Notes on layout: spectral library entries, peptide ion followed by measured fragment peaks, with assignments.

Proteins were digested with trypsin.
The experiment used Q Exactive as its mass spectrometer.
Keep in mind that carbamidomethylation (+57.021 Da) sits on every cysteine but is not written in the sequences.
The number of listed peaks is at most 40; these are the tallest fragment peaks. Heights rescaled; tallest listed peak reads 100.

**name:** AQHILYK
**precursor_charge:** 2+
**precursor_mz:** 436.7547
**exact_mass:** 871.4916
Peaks
MZ=101.071 intensity=7 assignment=immonium Q
MZ=110.072 intensity=100 assignment=immonium H
MZ=120.081 intensity=8
MZ=129.103 intensity=82 assignment=y1-H2O+
MZ=130.087 intensity=67 assignment=y1-NH3+
MZ=136.076 intensity=75 assignment=immonium Y
MZ=138.066 intensity=6
MZ=147.113 intensity=66 assignment=y1+
MZ=155.082 intensity=8
MZ=157.097 intensity=8
MZ=166.050 intensity=17
MZ=175.119 intensity=9
MZ=178.134 intensity=7
MZ=183.077 intensity=29 assignment=b2-NH3+
MZ=200.104 intensity=14 assignment=b2+
MZ=221.104 intensity=8
MZ=223.156 intensity=57 assignment=internal HI-CO
MZ=227.175 intensity=6 assignment=internal IL
MZ=248.114 intensity=9
MZ=249.098 intensity=33
MZ=249.160 intensity=11
MZ=251.151 intensity=46 assignment=internal HI
MZ=292.166 intensity=6 assignment=y2-H2O+
MZ=294.120 intensity=5
MZ=302.125 intensity=11
MZ=310.177 intensity=54 assignment=y2+
MZ=319.152 intensity=19 assignment=b3-H2O+
MZ=337.164 intensity=65 assignment=b3+
MZ=346.225 intensity=52
MZ=362.182 intensity=18
MZ=364.236 intensity=17 assignment=internal HIL
MZ=379.209 intensity=6 assignment=internal QHI
MZ=422.250 intensity=6 assignment=a4+
MZ=423.261 intensity=31 assignment=y3+
MZ=450.248 intensity=26 assignment=b4+
MZ=475.271 intensity=7
MZ=536.345 intensity=14 assignment=y4+
MZ=616.379 intensity=5
MZ=673.404 intensity=28 assignment=y5+
MZ=783.450 intensity=12
Conf.: 99%